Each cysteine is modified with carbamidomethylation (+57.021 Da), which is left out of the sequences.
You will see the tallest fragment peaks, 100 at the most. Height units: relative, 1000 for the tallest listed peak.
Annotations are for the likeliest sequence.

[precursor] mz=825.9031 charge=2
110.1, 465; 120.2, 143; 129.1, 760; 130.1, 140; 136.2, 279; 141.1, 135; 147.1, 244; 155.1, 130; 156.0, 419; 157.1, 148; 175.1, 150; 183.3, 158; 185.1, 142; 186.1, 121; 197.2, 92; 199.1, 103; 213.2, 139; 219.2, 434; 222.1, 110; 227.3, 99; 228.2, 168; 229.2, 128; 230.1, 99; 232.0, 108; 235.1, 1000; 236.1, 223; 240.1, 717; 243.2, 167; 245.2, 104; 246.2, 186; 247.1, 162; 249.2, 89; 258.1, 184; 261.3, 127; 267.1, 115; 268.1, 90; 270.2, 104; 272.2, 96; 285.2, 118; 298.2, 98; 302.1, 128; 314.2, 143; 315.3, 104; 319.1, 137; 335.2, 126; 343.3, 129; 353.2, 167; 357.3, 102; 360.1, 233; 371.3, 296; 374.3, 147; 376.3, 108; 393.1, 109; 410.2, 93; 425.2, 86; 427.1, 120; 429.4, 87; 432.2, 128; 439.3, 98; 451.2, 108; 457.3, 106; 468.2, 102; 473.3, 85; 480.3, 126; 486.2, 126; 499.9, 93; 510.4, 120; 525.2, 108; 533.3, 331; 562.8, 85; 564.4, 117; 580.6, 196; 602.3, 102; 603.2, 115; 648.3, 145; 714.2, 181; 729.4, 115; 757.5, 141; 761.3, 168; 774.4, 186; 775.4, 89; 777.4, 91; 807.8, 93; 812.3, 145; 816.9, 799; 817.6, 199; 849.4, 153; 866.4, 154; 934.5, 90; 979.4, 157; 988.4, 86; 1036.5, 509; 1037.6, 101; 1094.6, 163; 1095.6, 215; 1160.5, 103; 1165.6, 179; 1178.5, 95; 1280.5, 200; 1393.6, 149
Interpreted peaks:
175.1,y1
232.0,y2
240.1,b2-H2O
258.1,b2
319.1,y3
343.3,a3
353.2,b3-H2O
371.3,b3
432.2,y4
468.2,b4-H2O
486.2,b4
533.3,y5
648.3,y6
816.9,precursor-H2O 2+
849.4,y7-NH3
866.4,y7
979.4,y8
1036.5,y9
1037.6,y9 13C
1165.6,y10
1280.5,y11
1393.6,y12
Shortlist:
1. EKIDEGLW[Dioxidation]DTLSGR, probability 0.90
Mods: dioxidation on W8; Molecular formula: C70H111N19O27; Calculated mass: 1649.7897 Da; Error: +1.2 ppm; Share of listed intensity explained: 29%; Backbone bonds with an ion: 12 of 13; Observed mass: 1649.792 Da; Residues whose order the peaks leave open: E1-K2

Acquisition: Biological source: Salmonella phage SPN3US. Recorded for this sample: material: cells; medium: M9CA medium with glucose. Digestion of the proteins employed trypsin. The instrument was Orbitrap Fusion Lumos. Fragment m/z values are accurate only to about 0.5.